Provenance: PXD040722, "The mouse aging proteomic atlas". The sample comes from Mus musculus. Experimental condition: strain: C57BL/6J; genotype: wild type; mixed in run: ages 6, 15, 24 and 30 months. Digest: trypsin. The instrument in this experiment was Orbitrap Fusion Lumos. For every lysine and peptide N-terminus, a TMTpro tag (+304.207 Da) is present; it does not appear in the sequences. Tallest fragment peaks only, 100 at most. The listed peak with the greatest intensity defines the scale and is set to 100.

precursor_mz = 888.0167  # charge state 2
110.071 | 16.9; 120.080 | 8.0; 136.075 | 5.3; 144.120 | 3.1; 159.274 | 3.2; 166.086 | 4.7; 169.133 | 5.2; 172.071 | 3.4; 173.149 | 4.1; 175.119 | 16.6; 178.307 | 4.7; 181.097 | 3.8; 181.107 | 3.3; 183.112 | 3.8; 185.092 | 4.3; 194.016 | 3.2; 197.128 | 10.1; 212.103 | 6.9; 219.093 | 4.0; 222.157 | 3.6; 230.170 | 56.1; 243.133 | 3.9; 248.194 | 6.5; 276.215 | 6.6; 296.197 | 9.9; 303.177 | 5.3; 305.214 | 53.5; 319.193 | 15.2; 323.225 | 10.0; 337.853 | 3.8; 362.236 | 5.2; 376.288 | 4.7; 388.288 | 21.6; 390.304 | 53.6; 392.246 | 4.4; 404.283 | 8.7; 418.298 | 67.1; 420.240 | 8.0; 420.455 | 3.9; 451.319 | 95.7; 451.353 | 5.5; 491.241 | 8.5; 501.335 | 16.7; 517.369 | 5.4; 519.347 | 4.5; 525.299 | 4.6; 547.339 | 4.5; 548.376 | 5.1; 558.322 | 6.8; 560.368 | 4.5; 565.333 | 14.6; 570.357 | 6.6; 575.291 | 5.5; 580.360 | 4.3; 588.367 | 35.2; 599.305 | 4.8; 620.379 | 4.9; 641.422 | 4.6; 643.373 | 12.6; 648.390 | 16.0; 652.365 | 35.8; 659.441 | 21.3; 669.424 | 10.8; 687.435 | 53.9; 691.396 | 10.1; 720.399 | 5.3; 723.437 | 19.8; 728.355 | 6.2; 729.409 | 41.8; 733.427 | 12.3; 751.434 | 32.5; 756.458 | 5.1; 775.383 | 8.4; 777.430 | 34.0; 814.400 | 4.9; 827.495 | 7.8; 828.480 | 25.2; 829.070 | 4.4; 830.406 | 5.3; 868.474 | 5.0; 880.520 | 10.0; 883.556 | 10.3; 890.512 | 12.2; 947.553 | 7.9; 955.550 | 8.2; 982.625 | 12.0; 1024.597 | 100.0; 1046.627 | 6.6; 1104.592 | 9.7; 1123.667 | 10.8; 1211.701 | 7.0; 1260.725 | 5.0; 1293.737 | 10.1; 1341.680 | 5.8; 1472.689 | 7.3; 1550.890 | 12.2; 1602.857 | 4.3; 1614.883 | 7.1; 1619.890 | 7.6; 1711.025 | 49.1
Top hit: IM[+15.9949]SVPVVYDK 99%
Mods: oxidation on M2 | Formula: C69[13C]14H137N13[15N]4O22S | Theoretical neutral mass: 1774.0196 Da | Precursor mass error: -0.4 ppm | Share of listed intensity explained: 53% | Measured neutral mass: 1774.019 Da | Residues whose order the peaks leave open: P5-V6, Y8-D9
Identified fragments:
451.319	y1
729.409	y3
828.480	y4
1024.597	y6
1123.667	y7
418.298	b1
565.333	b2
652.365	b3
751.434	b4
947.553	b6
1046.627	b7
1293.737	y9-CH4SO
501.335	b2-CH4SO
588.367	b3-CH4SO
687.435	b4-CH4SO
733.427	b4-H2O
883.556	b6-CH4SO
982.625	b7-CH4SO
390.304	a1
723.437	a4
296.197	int VPV
136.075	imm. Y
305.214	intact tag